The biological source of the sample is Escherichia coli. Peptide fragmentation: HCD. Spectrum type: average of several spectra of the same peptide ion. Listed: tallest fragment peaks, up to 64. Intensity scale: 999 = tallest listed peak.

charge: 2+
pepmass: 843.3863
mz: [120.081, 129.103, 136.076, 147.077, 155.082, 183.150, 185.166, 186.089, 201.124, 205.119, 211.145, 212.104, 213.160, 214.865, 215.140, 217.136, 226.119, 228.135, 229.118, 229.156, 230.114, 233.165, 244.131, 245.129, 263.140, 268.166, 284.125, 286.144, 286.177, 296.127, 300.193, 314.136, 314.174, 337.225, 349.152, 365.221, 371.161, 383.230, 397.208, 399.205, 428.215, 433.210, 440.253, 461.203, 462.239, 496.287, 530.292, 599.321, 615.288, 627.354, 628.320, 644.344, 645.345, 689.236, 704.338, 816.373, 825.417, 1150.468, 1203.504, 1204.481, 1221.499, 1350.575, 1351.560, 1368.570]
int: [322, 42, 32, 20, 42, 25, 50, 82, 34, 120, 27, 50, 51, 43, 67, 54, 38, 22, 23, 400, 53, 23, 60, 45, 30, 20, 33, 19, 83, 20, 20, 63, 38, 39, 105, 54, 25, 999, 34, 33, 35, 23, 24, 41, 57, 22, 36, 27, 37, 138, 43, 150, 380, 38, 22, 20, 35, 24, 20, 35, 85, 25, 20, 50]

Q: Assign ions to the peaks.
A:
* 205.12 = y2 +VS
* 186.09 = b2 +GQ
* 349.15 = b3 +Y
* 462.24 = b4 +I
* 704.34 = b6 +NQ
* 1150.47 = b10
* 1221.50 = b11 +A
* 1368.57 = b12 +F
* 300.19 = y3-H2O
* 1203.50 = b11-H2O
* 1204.48 = b11-NH3
* 1350.58 = b12-H2O
* 1351.56 = b12-NH3
* 120.08 = Imm-F
* 136.08 = Imm-Y

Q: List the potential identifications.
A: GQYINQEDSDAFIVS
Confidence: 0.99